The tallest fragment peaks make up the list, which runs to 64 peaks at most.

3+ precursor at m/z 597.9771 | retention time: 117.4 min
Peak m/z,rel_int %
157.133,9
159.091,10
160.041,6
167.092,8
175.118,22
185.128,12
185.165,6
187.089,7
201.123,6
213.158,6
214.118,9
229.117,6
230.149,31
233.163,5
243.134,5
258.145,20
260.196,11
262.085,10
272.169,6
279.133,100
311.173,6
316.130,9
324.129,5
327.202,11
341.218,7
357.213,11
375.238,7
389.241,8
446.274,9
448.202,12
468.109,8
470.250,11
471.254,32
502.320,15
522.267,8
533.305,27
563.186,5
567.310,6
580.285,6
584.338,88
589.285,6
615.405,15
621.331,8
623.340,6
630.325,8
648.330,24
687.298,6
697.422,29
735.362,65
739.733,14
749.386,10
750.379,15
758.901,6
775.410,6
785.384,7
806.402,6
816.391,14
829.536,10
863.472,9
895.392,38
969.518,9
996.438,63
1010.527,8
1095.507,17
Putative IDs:
#1 [Carbamidomethyl]-SIVNLLVTC[Carbamidomethyl]SDSASIR (0.35)
Precursor neutral mass: 1790.909 Da
Assigned peaks:
y1: 175.118
int(IV-CO): 185.165
int(VT): 201.123
int(IV): 213.158
int(VN): 214.118
a2: 230.149
b2: 258.145
int(TC[Carbamidomethyl]): 262.085
int(IVN): 327.202
int(NLL): 341.218
b3: 357.213
y3: 375.238
y4: 446.274
y8^2+: 448.202
b4: 471.254
y5: 533.305
b5-NH3: 567.310
b5: 584.338
y6-H2O: 630.325
y6: 648.330
b6: 697.422
y7: 735.362
y14-H2O^2+: 758.901
y8: 895.392
y9: 996.438
y10: 1095.507

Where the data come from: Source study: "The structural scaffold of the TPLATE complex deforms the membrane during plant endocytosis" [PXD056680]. Source organism: Arabidopsis thaliana. Protease: trypsin.